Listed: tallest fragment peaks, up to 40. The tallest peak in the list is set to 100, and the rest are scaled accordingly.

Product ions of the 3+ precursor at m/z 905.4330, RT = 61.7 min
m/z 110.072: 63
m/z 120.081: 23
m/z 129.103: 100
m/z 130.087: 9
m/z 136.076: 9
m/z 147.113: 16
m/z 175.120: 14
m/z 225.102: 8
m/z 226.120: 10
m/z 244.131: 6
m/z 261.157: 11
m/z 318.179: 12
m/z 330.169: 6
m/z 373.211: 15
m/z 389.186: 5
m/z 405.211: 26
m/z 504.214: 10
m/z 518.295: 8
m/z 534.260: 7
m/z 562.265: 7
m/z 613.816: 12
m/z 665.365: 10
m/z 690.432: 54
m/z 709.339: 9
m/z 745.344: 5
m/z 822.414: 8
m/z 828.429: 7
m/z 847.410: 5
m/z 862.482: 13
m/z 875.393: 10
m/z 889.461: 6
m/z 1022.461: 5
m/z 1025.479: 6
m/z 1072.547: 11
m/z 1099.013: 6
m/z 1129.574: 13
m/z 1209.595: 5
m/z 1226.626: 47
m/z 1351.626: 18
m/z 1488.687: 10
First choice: no confident match
Observed mass: 2713.277 Da

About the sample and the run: Digestion: trypsin. Fragmentation mode: HCD.